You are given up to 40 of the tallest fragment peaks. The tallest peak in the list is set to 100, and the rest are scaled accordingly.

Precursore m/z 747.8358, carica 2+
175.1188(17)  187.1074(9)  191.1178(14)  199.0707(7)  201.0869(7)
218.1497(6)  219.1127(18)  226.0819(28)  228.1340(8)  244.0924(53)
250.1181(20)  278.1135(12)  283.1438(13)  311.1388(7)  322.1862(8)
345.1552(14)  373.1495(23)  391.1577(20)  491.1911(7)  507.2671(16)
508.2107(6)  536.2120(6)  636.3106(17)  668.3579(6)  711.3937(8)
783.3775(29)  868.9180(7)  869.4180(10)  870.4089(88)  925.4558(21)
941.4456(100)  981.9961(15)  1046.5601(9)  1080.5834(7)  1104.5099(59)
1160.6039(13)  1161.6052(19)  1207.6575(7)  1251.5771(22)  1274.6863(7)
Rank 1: ENFYASFENAFR
ID confidence: near certain
Modifications: none
Elemental formula: C69H91N17O21
Calculated monoisotopic mass: 1493.6575 Da
Error: -0.3 ppm
Matched intensity: 71%
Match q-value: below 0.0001
Source protein: DUF4214 domain-containing protein (aq_1079, O67172)
Location: 212-223
Order taken from the database: E1-N2, N9-A10
Identified fragments: 175.1188 y1, 191.1178 AF-CO internal, 219.1127 AF internal, 226.0819 b2-H2O, 244.0924 b2, 283.1438 FY-CO internal, 311.1388 FY internal, 322.1862 y2, 373.1495 b3-H2O, 391.1577 b3, 507.2671 y4, 536.2120 b4-H2O, 636.3106 y5, 783.3775 y6, 870.4089 y7, 941.4456 y8, 1104.5099 y9, 1251.5771 y10

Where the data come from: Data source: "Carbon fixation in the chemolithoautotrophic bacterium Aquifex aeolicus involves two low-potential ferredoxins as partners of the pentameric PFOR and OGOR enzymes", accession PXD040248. Sample source (organism): Aquifex aeolicus. Sample details: strain: VF5; material: cells; medium: SME mineral medium with thiosulfate under H2/CO2; time: late exponential phase; extract: total protein extract (5% SDS), S-Trap digestion. Proteins were subjected to digestion with trypsin. Mass spectrometer Q Exactive, fragmentation HCD.